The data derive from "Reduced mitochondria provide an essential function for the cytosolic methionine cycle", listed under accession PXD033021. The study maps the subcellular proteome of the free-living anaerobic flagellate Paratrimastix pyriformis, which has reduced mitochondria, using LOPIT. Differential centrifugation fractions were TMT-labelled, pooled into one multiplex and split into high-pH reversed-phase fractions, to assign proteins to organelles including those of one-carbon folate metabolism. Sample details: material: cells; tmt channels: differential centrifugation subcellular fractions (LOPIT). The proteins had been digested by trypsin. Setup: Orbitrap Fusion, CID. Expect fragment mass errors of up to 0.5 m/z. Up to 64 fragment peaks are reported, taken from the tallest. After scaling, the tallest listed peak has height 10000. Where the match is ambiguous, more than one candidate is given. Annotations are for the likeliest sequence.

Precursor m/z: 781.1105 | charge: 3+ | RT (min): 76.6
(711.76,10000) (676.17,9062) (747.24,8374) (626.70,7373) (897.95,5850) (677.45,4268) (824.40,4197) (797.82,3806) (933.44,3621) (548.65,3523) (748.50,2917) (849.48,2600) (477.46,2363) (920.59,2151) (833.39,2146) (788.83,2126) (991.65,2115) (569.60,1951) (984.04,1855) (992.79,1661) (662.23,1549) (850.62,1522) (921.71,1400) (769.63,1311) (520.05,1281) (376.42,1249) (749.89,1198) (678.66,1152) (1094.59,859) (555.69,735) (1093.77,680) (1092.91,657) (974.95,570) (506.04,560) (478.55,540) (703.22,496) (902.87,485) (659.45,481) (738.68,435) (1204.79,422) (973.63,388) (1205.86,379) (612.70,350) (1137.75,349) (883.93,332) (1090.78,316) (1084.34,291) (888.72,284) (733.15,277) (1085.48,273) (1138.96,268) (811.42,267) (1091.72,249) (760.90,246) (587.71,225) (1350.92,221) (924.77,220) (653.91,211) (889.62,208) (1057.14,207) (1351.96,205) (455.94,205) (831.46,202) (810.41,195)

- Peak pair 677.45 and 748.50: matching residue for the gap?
  The peaks are 71.05 apart, matching alanine (A) with residue mass 71.04.

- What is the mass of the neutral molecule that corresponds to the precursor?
  Subtract 1.00728 from the m/z and multiply the result by 3: 2340.310 Da.

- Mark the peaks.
  376.42 is y1+ +K(+229.16), 477.46 is y2+ +T, 677.45 is y4+ +EA, 748.50 is y5+ +A, 849.48 is y6+ +T, 920.59 is y7+ +A, 991.65 is y8+ +A, 1090.78 is y9+ +V, 1204.79 is y10+ +N, 455.94 is b3++ +(+229.16)-K(+229.16)YC(+57.02), 520.05 is b4++ +Q, 1137.75 is b5+ +V, 569.60 is b5++, 626.70 is b6++ +N, 1350.92 is b7+ +V, 676.17 is b7++, 711.76 is b8++ +A, 747.24 is b9++ +A, 797.82 is b10++ +T, 833.39 is b11++ +A, 897.95 is b12++ +E, 933.44 is b13++ +A, 659.45 is y4-H2O+, 831.46 is y6-H2O+, 973.63 is y8-H2O+, 788.83 is b10-H2O++ or b10-NH3++, 478.55 is y2+ 13C, 850.62 is y6+ 13C, 921.71 is y7+ 13C, 992.79 is y8+ 13C, 1091.72 is y9+ 13C, 1205.86 is y10+ 13C, 1351.96 is b7+ 13C

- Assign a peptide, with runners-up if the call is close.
  1. (+229.16)-K(+229.16)YC(+57.02)QVNVAATAEATK(+229.16), 99%